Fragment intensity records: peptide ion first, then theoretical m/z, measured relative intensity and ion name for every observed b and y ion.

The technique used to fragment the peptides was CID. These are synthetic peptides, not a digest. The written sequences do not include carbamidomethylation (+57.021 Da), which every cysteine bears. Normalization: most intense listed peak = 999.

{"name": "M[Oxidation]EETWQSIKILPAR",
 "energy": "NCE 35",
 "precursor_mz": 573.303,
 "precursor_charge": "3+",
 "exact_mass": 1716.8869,
 "ms2": [[172.108, 8, "y3(2+)"], [175.119, 35, "y1"], [246.156, 7, "y2"], [277.085, 146, "b2"], [285.192, 11, "y5(2+)"], [343.209, 374, "y3"], [349.240, 118, "y6(2+)"], [406.128, 204, "b3"], [449.298, 173, "y8(2+)"], [456.293, 188, "y4"], [507.176, 141, "b4"], [513.327, 248, "y9(2+)"], [569.377, 78, "y5"], [575.266, 8, "b9(2+)"], [606.367, 234, "y10(2+)"], [631.808, 50, "b10(2+)"], [656.890, 618, "y11(2+)"], [688.350, 38, "b11(2+)"], [693.255, 63, "b5"], [697.472, 106, "y6"], [721.412, 999, "y12(2+)"], [736.876, 24, "b12(2+)"], [772.395, 33, "b13(2+)"], [785.933, 194, "y13(2+)"], [810.556, 19, "y7"], [821.313, 42, "b6"], [897.588, 26, "y8"], [908.345, 11, "b7"], [1021.430, 25, "b8"], [1025.647, 8, "y9"], [1149.525, 1, "b9"], [1211.726, 1, "y10"], [1262.609, 1, "b10"], [1312.774, 2, "y11"], [1375.693, 4, "b11"]]}

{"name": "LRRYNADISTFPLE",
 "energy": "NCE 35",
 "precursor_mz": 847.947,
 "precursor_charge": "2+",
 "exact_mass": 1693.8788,
 "ms2": [[261.145, 28, "y2"], [270.192, 10, "b2"], [358.197, 536, "y3"], [426.294, 32, "b3"], [445.236, 564, "b7(2+)"], [501.778, 43, "b8(2+)"], [505.266, 138, "y4"], [545.294, 60, "b9(2+)"], [589.357, 23, "b4"], [595.817, 107, "b10(2+)"], [606.313, 48, "y5"], [669.352, 243, "b11(2+)"], [693.345, 18, "y6"], [703.400, 58, "b5"], [713.354, 6, "y12(2+)"], [717.878, 150, "b12(2+)"], [774.420, 500, "b13(2+)"], [774.437, 500, "b6"], [791.405, 229, "y13(2+)"], [806.429, 372, "y7"], [889.464, 999, "b7"], [921.456, 6, "y8"], [992.494, 5, "y9"], [1002.548, 64, "b8"], [1089.580, 12, "b9"], [1106.536, 4, "y10"], [1190.628, 13, "b10"], [1269.600, 7, "y11"], [1337.696, 62, "b11"], [1425.701, 45, "y12"], [1434.749, 3, "b12"], [1547.833, 1, "b13"]]}

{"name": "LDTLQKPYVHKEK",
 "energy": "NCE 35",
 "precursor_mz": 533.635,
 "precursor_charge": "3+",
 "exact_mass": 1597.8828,
 "ms2": [[202.629, 5, "y3(2+)"], [229.118, 118, "b2"], [271.158, 15, "y4(2+)"], [276.155, 16, "y2"], [320.692, 6, "y5(2+)"], [330.166, 68, "b3"], [350.205, 4, "b6(2+)"], [398.732, 9, "b7(2+)"], [402.224, 7, "y6(2+)"], [404.250, 42, "y3"], [443.250, 33, "b4"], [450.751, 47, "y7(2+)"], [480.263, 21, "b8(2+)"], [514.798, 174, "y8(2+)"], [541.309, 45, "y4"], [571.309, 88, "b5"], [578.827, 127, "y9(2+)"], [598.327, 23, "b10(2+)"], [635.369, 245, "y10(2+)"], [640.378, 35, "y5"], [662.375, 35, "b11(2+)"], [685.893, 999, "y11(2+)"], [699.404, 13, "b6"], [726.896, 151, "b12(2+)"], [743.407, 380, "y12(2+)"], [796.456, 3, "b7"], [803.441, 13, "y6"], [900.494, 39, "y7"], [959.520, 6, "b8"], [1028.589, 5, "y8"], [1058.588, 12, "b9"], [1156.647, 2, "y9"], [1195.647, 2, "b10"]]}

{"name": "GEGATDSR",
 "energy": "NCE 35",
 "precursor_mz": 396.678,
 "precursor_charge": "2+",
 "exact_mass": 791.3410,
 "ms2": [[175.119, 37, "y1"], [187.071, 375, "b2"], [244.093, 76, "b3"], [262.151, 132, "y2"], [275.135, 11, "y5(2+)"], [303.646, 27, "y6(2+)"], [315.130, 217, "b4"], [368.167, 80, "y7(2+)"], [377.178, 123, "y3"], [416.178, 41, "b5"], [478.226, 493, "y4"], [531.205, 73, "b6"], [549.263, 88, "y5"], [606.284, 999, "y6"], [618.237, 14, "b7"], [735.327, 1, "y7"]]}

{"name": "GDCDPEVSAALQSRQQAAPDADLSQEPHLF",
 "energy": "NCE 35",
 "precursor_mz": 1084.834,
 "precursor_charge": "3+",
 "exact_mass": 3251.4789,
 "ms2": [[321.666, 9, "y5(2+)"], [333.086, 14, "b3"], [385.695, 9, "y6(2+)"], [416.229, 32, "y3"], [429.211, 5, "y7(2+)"], [448.113, 117, "b4"], [513.282, 158, "y4"], [543.267, 12, "y9(2+)"], [636.299, 5, "y11(2+)"], [642.325, 79, "y5"], [674.209, 85, "b6"], [684.825, 163, "y12(2+)"], [720.344, 79, "y13(2+)"], [770.383, 79, "y6"], [773.277, 392, "b7"], [807.862, 59, "b15(2+)"], [857.415, 238, "y7"], [860.309, 151, "b8"], [871.892, 187, "b16(2+)"], [883.921, 79, "y16(2+)"], [907.410, 291, "b17(2+)"], [931.346, 138, "b9"], [942.929, 852, "b18(2+)"], [961.971, 78, "y17(2+)"], [970.499, 262, "y8"], [991.455, 95, "b19(2+)"], [1002.383, 135, "b10"], [1115.467, 122, "b11"], [1126.059, 307, "y20(2+)"], [1142.001, 71, "b22(2+)"], [1156.563, 159, "y10"], [1197.096, 125, "y22(2+)"], [1242.059, 463, "b24(2+)"], [1243.526, 95, "b12"], [1271.590, 52, "y11"], [1306.088, 108, "b25(2+)"], [1330.558, 79, "b13"], [1368.643, 999, "y12"], [1370.609, 436, "b26(2+)"], [1439.680, 252, "y13"], [1486.659, 53, "b14"], [1487.665, 53, "b28(2+)"], [1510.717, 162, "y14"], [1598.236, 4, "y29(2+)"], [1614.718, 25, "b15"], [1638.776, 10, "y15"], [1742.776, 21, "b16"], [1766.834, 9, "y16"], [1884.850, 79, "b18"], [1981.903, 1, "b19"]]}

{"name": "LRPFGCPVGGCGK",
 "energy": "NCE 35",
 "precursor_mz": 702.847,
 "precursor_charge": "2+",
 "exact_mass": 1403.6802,
 "ms2": [[204.134, 44, "y2"], [270.192, 276, "b2"], [364.165, 101, "y3"], [366.187, 24, "b6(2+)"], [367.245, 96, "b3"], [421.186, 119, "y4"], [446.194, 36, "y9(2+)"], [464.247, 89, "b8(2+)"], [478.208, 579, "y5"], [514.314, 118, "b4"], [521.269, 50, "b10(2+)"], [568.255, 154, "y11(2+)"], [571.335, 121, "b5"], [577.276, 54, "y6"], [601.284, 146, "b11(2+)"], [646.305, 324, "y12(2+)"], [674.329, 732, "y7"], [731.366, 320, "b6"], [828.419, 44, "b7"], [834.360, 81, "y8"], [891.381, 209, "y9"], [927.487, 668, "b8"], [984.508, 212, "b9"], [1038.450, 23, "y10"], [1041.530, 177, "b10"], [1135.502, 999, "y11"], [1201.561, 157, "b11"], [1258.582, 169, "b12"], [1291.603, 7, "y12"]]}

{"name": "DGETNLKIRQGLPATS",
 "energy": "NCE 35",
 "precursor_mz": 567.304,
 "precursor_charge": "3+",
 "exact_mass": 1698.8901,
 "ms2": [[173.056, 11, "b2"], [207.098, 73, "y2"], [278.135, 14, "y3"], [302.098, 41, "b3"], [375.187, 246, "y4"], [379.688, 18, "b7(2+)"], [403.146, 31, "b4"], [415.230, 63, "y8(2+)"], [436.230, 74, "b8(2+)"], [471.772, 93, "y9(2+)"], [488.271, 163, "y5"], [514.280, 496, "b9(2+)"], [517.189, 340, "b5"], [535.819, 184, "y10(2+)"], [578.309, 211, "b10(2+)"], [592.362, 35, "y11(2+)"], [606.820, 63, "b11(2+)"], [630.273, 69, "b6"], [649.383, 83, "y12(2+)"], [663.362, 999, "b12(2+)"], [673.352, 60, "y7"], [699.907, 71, "y13(2+)"], [711.889, 56, "b13(2+)"], [747.407, 725, "b14(2+)"], [758.368, 49, "b7"], [764.428, 63, "y14(2+)"], [797.931, 960, "b15(2+)"], [829.453, 38, "y8"], [871.452, 27, "b8"], [942.537, 79, "y9"], [1027.553, 20, "b9"], [1070.632, 2, "y10"], [1155.612, 2, "b10"], [1183.716, 1, "y11"], [1212.633, 1, "b11"], [1325.717, 1, "b12"]]}

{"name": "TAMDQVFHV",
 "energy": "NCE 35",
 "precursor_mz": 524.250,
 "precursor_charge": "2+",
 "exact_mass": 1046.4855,
 "ms2": [[173.092, 199, "b2"], [255.145, 136, "y2"], [304.133, 53, "b3"], [315.174, 2, "y5(2+)"], [402.214, 278, "y3"], [419.159, 119, "b4"], [438.208, 817, "y7(2+)"], [465.711, 175, "b8(2+)"], [473.726, 62, "y8(2+)"], [501.282, 257, "y4"], [547.218, 56, "b5"], [629.341, 223, "y5"], [646.286, 115, "b6"], [744.367, 542, "y6"], [793.355, 78, "b7"], [875.408, 999, "y7"], [930.414, 15, "b8"], [946.445, 27, "y8"]]}